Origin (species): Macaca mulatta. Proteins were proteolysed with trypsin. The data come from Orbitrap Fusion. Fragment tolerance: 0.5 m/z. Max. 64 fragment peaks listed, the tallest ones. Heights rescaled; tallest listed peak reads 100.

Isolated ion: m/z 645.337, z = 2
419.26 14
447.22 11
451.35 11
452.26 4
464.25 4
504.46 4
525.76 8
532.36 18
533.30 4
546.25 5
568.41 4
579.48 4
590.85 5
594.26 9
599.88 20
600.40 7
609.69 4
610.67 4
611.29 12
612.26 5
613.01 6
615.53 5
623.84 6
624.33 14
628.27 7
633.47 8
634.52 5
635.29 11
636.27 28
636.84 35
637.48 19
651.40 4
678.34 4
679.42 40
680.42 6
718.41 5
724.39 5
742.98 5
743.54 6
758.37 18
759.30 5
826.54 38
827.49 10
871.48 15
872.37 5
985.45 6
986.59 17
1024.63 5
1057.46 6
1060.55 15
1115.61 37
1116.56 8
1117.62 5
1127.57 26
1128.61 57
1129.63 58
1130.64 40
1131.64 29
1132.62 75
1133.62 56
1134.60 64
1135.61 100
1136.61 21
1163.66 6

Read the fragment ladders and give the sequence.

The precursor ion (m/z 645.337, charge 2+) has a neutral mass of 1288.659 Da.

y ions: C-terminus first, starting mass water plus a proton (19.018):
y ion 464.25: +445.23 = a gap, left open
y ion 611.29: +147.04 = F
y ion 758.37: +147.08 = F
y ion 871.48: +113.11 = L/I
Intact peptide (MH+) less the final y ion: 418.19 = N with the terminal +304.21

b ions: N-terminus first, starting mass one proton (1.007):
b1 419.26: +418.25 = N with the terminal +304.21
b2 532.36: +113.10 = L/I
b3 679.42: +147.06 = F
b4 826.54: +147.12 = F
b5 986.59: +160.05 = C(+57.02)
b6 1115.61: +129.02 = E
From the end of the b ladder to the whole peptide (MH+, less water): 156.05 = R

Spectrum assigned to (tmtpro)-NLFFC(cam)ER (calc. 1288.656 Da). These steps cannot tell L from I.

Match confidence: firm
What each peak is:
y3: 464.25
y4: 611.29
y5: 758.37
y6: 871.48
b1: 419.26
b2: 532.36
b3: 679.42
b4: 826.54
b5: 986.59
b6: 1115.61
y3-NH3: 447.22
y4-NH3: 594.26
a2: 504.46
a3: 651.40
parent-H2O++: 636.27
b2 iso1: 533.30
y4 iso1: 612.26
b3 iso1: 680.42
y5 iso1: 759.30
b4 iso1: 827.49
y6 iso1: 872.37
b6 iso1: 1116.56